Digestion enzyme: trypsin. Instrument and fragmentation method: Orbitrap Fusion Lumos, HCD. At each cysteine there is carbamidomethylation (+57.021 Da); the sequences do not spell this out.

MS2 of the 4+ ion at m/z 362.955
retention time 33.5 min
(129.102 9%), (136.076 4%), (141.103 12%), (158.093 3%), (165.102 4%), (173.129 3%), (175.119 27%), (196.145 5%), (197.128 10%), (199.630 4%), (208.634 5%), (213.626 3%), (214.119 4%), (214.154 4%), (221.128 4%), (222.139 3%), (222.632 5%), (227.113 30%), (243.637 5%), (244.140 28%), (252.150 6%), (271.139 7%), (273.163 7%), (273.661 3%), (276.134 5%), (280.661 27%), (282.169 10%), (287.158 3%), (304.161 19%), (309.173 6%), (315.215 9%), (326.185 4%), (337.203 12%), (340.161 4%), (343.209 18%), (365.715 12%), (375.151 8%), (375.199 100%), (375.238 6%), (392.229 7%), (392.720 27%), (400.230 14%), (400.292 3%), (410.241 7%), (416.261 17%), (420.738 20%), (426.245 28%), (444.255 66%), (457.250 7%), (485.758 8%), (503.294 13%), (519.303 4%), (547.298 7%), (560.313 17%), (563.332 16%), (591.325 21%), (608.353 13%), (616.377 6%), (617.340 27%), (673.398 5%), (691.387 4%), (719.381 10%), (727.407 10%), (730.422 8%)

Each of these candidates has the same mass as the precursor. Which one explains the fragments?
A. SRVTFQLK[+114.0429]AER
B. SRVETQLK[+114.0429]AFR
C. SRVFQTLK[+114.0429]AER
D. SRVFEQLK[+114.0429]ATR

(A)
The matched b and y ions number 13 for A, 4 for B, 10 for C and 3 for D.

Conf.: firm, 99%
Fragment assignments: y1-NH3 = 158.093, y1 = 175.119, b4-H2O 2+ = 213.626, b4-NH3 2+ = 214.119, b4 2+ = 222.632, b2-NH3 = 227.113, b2 = 244.140, internal FQ = 276.134, b5-H2O 2+ = 287.158, y2 = 304.161, y4 2+ = 309.173, a3 = 315.215, b3-NH3 = 326.185, b3 = 343.209, y5 2+ = 365.715, y3 = 375.199, a4 = 416.261, y6-H2O 2+ = 420.738, b4-H2O = 426.245, b4 = 444.255, a5 = 563.332, b5 = 591.325, y4 = 617.340, a6 = 691.387, b6 = 719.381, y5 = 730.422